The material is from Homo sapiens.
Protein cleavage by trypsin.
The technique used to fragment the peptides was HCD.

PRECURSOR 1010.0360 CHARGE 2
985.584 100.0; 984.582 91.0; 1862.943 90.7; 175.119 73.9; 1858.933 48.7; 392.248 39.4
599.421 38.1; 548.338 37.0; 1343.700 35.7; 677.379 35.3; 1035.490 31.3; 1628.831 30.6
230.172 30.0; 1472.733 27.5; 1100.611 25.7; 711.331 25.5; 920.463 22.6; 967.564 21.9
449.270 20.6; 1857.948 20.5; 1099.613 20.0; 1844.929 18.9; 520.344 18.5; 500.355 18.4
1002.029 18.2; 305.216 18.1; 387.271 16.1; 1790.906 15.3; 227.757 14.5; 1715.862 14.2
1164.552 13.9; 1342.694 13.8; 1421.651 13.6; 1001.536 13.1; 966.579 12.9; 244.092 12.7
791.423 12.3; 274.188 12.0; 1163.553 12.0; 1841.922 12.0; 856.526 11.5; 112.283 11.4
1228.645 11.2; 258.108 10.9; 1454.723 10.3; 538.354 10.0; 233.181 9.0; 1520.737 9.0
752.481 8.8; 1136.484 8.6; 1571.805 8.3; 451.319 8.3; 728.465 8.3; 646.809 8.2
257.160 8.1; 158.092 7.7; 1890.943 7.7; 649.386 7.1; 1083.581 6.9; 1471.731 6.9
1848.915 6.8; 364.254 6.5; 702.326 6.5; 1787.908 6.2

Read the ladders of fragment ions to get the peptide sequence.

The neutral mass is 2018.057 Da for the 2+ precursor at m/z 1010.0360.

We read the y series from the C-terminus, starting from water plus a proton (19.018):
y1 175.119: +156.101 = R
y2 274.188: +99.069 = V
y3 387.271: +113.083 = L/I
y4 500.355: +113.084 = L/I
y5 599.421: +99.066 = V
y6 728.465: +129.044 = E
y7 856.526: +128.061 = Q
y8 984.582: +128.056 = Q
y9 1099.613: +115.031 = D
y10 1228.645: +129.032 = E
y11 1342.694: +114.049 = N
y12 1471.731: +129.037 = E
End of the y ladder to MH+: 547.33 = a gap that could be R + S, after taking off the terminal +304.21

b series (read from the N-terminus; start 1.007, a proton):
b1 392.248: +391.241 = S with the terminal +304.21
b2 449.270: +57.022 = G
b3 548.338: +99.068 = V
b4 677.379: +129.041 = E
b5 791.423: +114.044 = N
b6 920.463: +129.040 = E
b7 1035.490: +115.027 = D
b8 1163.553: +128.063 = Q

[+304.2071]-SGVENEDQQEVILVR is the matched peptide, and its calculated mass is 2018.060 Da. Telling L from I takes more than these masses.

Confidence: firm
Peak annotations:
175.12  y1 +R
274.19  y2 +V
387.27  y3 +L
500.36  y4 +I
599.42  y5 +V
728.47  y6 +E
856.53  y7 +Q
984.58  y8 +Q
1099.61  y9 +D
1228.65  y10 +E
1342.69  y11 +N
1471.73  y12 +E
392.25  b1 +[+304.2071]-S
449.27  b2 +G
548.34  b3 +V
677.38  b4 +E
791.42  b5 +N
920.46  b6 +E
1035.49  b7 +D
1163.55  b8 +Q
1844.93  b14
158.09  y1-NH3
257.16  y2-NH3
966.58  y8-H2O
967.56  y8-NH3
1454.72  y12-NH3
364.25  a1
520.34  a3
649.39  a4
1001.54  prec-NH3++
244.09  internal EN
258.11  internal QE
305.22  whole tag
985.58  y8 13C
1002.03  prec-NH3++ 13C
1100.61  y9 13C
1164.55  b8 13C